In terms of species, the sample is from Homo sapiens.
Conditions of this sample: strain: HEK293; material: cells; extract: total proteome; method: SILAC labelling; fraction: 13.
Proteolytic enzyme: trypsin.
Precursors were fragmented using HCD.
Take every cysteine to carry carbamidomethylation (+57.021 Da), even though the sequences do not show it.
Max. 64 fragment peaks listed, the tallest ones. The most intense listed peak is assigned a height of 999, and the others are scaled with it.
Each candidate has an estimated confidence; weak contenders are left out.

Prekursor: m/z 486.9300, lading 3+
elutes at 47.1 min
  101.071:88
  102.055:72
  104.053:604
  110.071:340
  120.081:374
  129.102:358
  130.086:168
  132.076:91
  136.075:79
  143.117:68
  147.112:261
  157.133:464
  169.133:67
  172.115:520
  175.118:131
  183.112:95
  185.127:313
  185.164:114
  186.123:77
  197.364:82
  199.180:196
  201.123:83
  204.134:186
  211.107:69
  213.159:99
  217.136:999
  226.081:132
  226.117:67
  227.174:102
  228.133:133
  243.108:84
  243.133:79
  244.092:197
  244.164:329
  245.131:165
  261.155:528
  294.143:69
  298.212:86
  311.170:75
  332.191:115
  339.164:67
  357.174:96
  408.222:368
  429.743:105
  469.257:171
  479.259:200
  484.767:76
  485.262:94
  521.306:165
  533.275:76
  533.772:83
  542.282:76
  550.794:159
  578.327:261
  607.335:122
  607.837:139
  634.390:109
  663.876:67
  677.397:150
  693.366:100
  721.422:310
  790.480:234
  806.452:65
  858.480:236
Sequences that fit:
  MLLNQHSLLFGGK isolated at M+1: 80%
  MLLN(deam)QHSLLFGGK: 5%
A deamidated peptide is hard to tell from a heavier isotope of the unmodified one.
Peaks accounted for (first sequence): y1 at 147.11, y2 at 204.13, y3 at 261.16, y4 at 408.22, y5 at 521.31, y6 at 634.39, y7 at 721.42, y8 at 858.48, y8^2 at 429.74, y10^2 at 550.79, y11^2 at 607.34, y12^2 at 663.88, b2 at 245.13, y1-H2O at 129.10, y1-NH3 at 130.09, y2-H2O at 186.12, y9-H2O^2 at 484.77, y9-NH3^2 at 485.26, y10-NH3^2 at 542.28, a2 at 217.14, SL-H2O internal at 183.11, LL-CO internal at 199.18, SL internal at 201.12, LL internal at 227.17, LN internal at 228.13, NQ internal at 243.11, imm. Q at 101.07, imm. M at 104.05, imm. H at 110.07, imm. F at 120.08, y11^2 iso1 at 607.84